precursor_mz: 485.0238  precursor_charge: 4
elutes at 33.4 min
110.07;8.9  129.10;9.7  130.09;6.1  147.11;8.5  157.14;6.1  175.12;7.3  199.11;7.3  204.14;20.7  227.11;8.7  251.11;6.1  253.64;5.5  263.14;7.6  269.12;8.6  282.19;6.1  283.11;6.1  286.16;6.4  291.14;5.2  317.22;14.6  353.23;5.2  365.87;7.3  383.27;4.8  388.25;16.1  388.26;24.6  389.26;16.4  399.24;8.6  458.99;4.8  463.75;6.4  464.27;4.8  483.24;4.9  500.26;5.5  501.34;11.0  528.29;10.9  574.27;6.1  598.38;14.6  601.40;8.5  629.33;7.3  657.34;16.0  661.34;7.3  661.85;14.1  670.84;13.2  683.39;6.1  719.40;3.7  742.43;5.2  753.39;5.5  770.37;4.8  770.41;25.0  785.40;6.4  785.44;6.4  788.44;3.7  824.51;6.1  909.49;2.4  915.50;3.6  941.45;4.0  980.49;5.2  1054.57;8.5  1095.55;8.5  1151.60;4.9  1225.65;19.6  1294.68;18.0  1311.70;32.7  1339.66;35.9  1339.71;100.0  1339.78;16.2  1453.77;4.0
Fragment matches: y1 at 147.11 | y2 at 204.14 | y3 at 317.22 | y4 at 388.25 | y5 at 501.34 | y6 at 598.38 | b3 at 399.24 | b6 at 770.41 | b7 2+ at 463.75 | b10 at 1225.65 | b11 at 1339.71 | y1-H2O at 129.10 | y1-NH3 at 130.09 | b2-NH3 at 269.12 | b7-NH3 at 909.49 | b9-NH3 at 1151.60 | b11-H2O 2+ at 661.34 | b11-NH3 2+ at 661.85 | a11 at 1311.70
Peptide: ERIEEIRLEGNPIALGK [high]
Modified residues: none
Molecular formula: C84H145N25O27
Error: -4.2 ppm
Matched intensity: 47%
Taxon: Mus musculus
Observed mass: 1936.066 Da
Order taken from the database: E1-I3, E4-I6, L8-G10

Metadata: The biological source of the sample is Mus musculus. Conditions of this sample: material: urine. The digestion used trypsin. Analysis was carried out on TripleTOF 5600.